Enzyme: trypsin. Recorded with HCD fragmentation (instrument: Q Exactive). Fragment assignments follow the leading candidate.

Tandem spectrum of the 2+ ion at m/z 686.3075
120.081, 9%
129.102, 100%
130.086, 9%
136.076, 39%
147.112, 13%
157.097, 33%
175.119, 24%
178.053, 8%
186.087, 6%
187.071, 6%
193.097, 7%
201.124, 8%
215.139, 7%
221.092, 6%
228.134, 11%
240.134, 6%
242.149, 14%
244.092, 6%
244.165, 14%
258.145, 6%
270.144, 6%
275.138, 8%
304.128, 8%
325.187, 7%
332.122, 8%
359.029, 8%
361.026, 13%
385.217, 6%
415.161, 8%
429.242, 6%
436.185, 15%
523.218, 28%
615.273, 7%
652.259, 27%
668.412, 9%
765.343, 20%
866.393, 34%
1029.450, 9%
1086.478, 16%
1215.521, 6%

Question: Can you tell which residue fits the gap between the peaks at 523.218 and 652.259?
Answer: For a gap of 129.041, the match is glutamate (E), with residue mass 129.043.

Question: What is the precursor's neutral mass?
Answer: 1370.600 Da, obtained as 2 × (m/z − 1.00728).

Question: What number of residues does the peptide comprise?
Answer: Number of residues: 12.

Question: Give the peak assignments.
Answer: 129.102 a2; 130.086 y1-NH3; 136.076 Imm-Y; 147.112 y1; 157.097 b2; 187.071 internal EG; 193.097 internal GY-CO; 215.139 internal TI; 221.092 internal GY; 258.145 a3; 436.185 y3; 523.218 y4; 652.259 y5; 765.343 y6; 866.393 y7; 1029.450 y8; 1086.478 y9; 1215.521 y10

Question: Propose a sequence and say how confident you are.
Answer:
1. GVEGYTIESC[Carbamidomethyl]EK, probability 0.99

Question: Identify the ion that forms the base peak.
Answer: Peak m/z 129.102 -> a2: the first 2 residues (GV), charge 1+, minus CO.

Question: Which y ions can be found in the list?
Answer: y1, y3, y4, y5, y6, y7, y8, y9 and y10.